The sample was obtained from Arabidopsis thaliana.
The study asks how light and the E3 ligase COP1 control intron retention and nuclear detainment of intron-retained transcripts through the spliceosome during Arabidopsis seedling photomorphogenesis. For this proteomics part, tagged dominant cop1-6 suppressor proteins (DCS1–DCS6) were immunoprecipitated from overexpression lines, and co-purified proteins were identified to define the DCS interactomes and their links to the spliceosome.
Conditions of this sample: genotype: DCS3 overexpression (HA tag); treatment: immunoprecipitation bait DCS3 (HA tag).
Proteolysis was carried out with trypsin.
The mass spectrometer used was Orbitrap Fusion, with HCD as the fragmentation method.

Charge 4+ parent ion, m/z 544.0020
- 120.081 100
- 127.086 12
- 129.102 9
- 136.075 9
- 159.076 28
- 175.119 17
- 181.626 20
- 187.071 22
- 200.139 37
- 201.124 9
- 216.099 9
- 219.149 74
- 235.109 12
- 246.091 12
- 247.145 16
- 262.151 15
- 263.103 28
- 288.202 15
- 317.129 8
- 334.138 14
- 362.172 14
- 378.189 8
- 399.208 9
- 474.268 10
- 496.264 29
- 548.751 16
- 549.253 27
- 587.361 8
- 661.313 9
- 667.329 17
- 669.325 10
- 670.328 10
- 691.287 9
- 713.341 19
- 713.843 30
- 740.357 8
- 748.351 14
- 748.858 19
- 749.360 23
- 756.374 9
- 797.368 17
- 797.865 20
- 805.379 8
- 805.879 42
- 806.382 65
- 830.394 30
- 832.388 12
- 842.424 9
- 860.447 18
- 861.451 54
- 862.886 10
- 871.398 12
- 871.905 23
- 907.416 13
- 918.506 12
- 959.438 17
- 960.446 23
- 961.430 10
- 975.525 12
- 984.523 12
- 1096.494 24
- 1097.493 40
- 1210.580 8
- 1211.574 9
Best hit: VFDAMNASQIHEYGNPHSR [high]
PTMs: none; Calculated monoisotopic mass: 2171.9807 Da; Backbone bonds with an ion: 13 of 18; Observed mass: 2171.979 Da; Order taken from the database: V1-F2, A4-M5, A7-S8, Q9-I10, G14-N15
Assignments:
imm. F	120.081
imm. Y	136.075
y1	175.119
a2	219.149
b2	247.145
y2	262.151
internal AMN	317.129
internal FDA	334.138
b3	362.172
y3	399.208
y4	496.264
y9 2+	548.751
y6	667.329
y11 2+	669.325
y13 2+	748.351
y13 2+ M+1	748.858
y13 2+ M+2	749.360
y14 2+	805.379
y7	830.394
y8	959.438
y9	1096.494